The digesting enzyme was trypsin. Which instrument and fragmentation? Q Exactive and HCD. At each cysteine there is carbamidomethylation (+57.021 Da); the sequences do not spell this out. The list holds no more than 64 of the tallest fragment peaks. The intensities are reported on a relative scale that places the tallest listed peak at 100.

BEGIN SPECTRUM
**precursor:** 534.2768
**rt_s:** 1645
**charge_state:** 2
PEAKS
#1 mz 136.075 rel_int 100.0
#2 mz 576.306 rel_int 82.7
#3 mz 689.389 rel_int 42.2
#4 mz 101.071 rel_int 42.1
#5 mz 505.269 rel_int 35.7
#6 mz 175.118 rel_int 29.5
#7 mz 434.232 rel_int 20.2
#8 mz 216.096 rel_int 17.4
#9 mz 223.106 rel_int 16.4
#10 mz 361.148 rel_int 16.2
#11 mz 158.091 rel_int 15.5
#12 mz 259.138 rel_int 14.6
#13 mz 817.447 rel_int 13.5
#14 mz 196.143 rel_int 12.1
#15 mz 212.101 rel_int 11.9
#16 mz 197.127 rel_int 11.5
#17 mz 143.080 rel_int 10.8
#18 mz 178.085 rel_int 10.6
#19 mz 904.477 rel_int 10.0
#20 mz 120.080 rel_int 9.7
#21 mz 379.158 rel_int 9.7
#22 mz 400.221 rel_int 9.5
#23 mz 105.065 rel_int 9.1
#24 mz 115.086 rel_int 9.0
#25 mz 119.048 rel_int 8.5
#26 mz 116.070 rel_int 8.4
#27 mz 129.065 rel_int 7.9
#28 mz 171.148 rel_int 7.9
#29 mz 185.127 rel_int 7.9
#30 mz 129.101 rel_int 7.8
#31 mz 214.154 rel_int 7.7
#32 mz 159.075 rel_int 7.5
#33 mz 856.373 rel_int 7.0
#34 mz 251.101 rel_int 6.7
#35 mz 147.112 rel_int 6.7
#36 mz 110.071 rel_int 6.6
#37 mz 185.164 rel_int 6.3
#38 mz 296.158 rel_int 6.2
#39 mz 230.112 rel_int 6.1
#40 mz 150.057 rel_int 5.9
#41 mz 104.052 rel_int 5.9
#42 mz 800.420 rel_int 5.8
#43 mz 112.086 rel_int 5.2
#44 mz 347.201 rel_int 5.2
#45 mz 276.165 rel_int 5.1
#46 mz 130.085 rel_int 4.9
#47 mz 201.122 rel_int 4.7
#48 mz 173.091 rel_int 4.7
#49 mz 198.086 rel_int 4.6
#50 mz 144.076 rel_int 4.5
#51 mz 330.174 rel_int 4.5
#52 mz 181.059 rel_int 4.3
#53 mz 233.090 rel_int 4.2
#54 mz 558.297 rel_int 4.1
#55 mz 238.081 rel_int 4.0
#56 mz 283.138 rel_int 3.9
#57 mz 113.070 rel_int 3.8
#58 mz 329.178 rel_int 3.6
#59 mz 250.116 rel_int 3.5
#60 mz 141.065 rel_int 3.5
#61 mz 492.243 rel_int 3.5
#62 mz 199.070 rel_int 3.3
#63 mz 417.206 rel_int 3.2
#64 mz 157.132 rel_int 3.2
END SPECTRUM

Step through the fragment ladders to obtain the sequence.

The precursor, m/z 534.2768 with charge state 2+, has neutral mass 1066.539 Da.

y series, read from the C-terminus, beginning at water plus a proton (19.018):
y1 175.118: +156.100 = R
y2 276.165: +101.047 = T
y3 347.201: +71.036 = A
y4 434.232: +87.031 = S
y5 505.269: +71.037 = A
y6 576.306: +71.037 = A
y7 689.389: +113.083 = L/I
y8 817.447: +128.058 = Q
y9 904.477: +87.030 = S
Gap from the last y ion to MH+: 163.07 = Y

Series: b; read from: N-terminus; start: a proton (1.007):
b2 251.101: +250.094 = possibly S + Y (order not shown)
b3 379.158: +128.057 = Q
b4 492.243: +113.085 = L/I

So the match is YSQIAASATR, and its mass works out to 1066.541 Da. The ladders do not distinguish L from I.

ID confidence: 99%
Peak assignments:
immonium Y	136.075
y6	576.306
y7	689.389
immonium Q	101.071
y5	505.269
y1	175.118
y4	434.232
internal SQ	216.096
a2	223.106
b3-H2O	361.148
y1-NH3	158.091
y2-NH3	259.138
y8	817.447
internal AAS-H2O	212.101
internal AA	143.080
y9	904.477
b3	379.158
y8-H2O^2	400.221
internal AA-CO	115.086
internal IA	185.127
internal AS	159.075
b2	251.101
internal AAS	230.112
y8-NH3	800.420
immonium R-NH3	112.086
y3	347.201
y2	276.165
internal AT	173.091
internal SQ-H2O	198.086
y3-NH3	330.174
b2-H2O	233.090
y6-H2O	558.297
internal SQI	329.178
internal AS-H2O	141.065
b4	492.243
y4-NH3	417.206
internal IA-CO	157.132